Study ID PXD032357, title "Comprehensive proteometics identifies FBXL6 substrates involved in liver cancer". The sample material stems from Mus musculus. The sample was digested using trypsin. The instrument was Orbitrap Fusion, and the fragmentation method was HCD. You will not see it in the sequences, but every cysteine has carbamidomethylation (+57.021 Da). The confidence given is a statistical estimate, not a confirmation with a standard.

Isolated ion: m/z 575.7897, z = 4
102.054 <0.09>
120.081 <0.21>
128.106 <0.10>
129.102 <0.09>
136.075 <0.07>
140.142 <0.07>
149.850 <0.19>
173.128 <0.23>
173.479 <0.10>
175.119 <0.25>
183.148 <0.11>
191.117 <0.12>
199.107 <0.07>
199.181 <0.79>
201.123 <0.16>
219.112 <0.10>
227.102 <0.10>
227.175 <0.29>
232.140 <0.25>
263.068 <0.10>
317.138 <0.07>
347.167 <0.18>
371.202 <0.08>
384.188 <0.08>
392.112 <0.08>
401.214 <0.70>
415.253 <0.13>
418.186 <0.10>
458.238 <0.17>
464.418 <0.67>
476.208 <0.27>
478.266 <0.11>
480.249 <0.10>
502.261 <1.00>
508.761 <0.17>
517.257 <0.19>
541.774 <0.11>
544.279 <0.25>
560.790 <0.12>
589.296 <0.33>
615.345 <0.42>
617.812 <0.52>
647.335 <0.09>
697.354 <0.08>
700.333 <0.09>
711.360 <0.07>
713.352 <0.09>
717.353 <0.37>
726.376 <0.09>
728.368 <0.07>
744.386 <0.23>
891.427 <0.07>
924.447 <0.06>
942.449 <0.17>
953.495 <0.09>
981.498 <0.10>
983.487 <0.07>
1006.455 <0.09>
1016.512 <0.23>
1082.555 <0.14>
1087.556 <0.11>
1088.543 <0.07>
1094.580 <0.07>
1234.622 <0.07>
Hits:
1. VTCRPPK(gg)EVIDM(ox)ELTPER (99%)
Modified residues: a diglycine remnant of ubiquitin on K7 and oxidation on M12; Matched intensity: 38%; Bonds covered: 13 of 17; Organism: Mus musculus; Observed mass: 2299.130 Da; Order taken from the database: V1-T2, V9-I10, P16-E17
Peak identities:
102.054 <0.09> [E immonium]
120.081 <0.21> [none]
128.106 <0.10> [none]
129.102 <0.09> [none]
136.075 <0.07> [none]
140.142 <0.07> [none]
149.850 <0.19> [none]
173.128 <0.23> [a2]
173.479 <0.10> [none]
175.119 <0.25> [y1]
183.148 <0.11> [none]
191.117 <0.12> [none]
199.107 <0.07> [none]
199.181 <0.79> [none]
201.123 <0.16> [b2]
219.112 <0.10> [none]
227.102 <0.10> [none]
227.175 <0.29> [none]
232.140 <0.25> [none]
263.068 <0.10> [none]
317.138 <0.07> [none]
347.167 <0.18> [none]
371.202 <0.08> [none]
384.188 <0.08> [y3-NH3]
392.112 <0.08> [int(DM(ox)E)]
401.214 <0.70> [y3]
415.253 <0.13> [none]
418.186 <0.10> [int(TCR)]
458.238 <0.17> [none]
464.418 <0.67> [none]
476.208 <0.27> [none]
478.266 <0.11> [none]
480.249 <0.10> [none]
502.261 <1.00> [y4]
508.761 <0.17> [none]
517.257 <0.19> [b4]
541.774 <0.11> [b8++]
544.279 <0.25> [none]
560.790 <0.12> [none]
589.296 <0.33> [none]
615.345 <0.42> [y5]
617.812 <0.52> [none]
647.335 <0.09> [y15+++]
697.354 <0.08> [none]
700.333 <0.09> [none]
711.360 <0.07> [b6]
713.352 <0.09> [none]
717.353 <0.37> [none]
726.376 <0.09> [y6-H2O]
728.368 <0.07> [none]
744.386 <0.23> [y6]
891.427 <0.07> [y7]
924.447 <0.06> [none]
942.449 <0.17> [y8-CH4SO]
953.495 <0.09> [b7]
981.498 <0.10> [none]
983.487 <0.07> [none]
1006.455 <0.09> [y8]
1016.512 <0.23> [none]
1082.555 <0.14> [b8]
1087.556 <0.11> [none]
1088.543 <0.07> [none]
1094.580 <0.07> [none]
1234.622 <0.07> [none]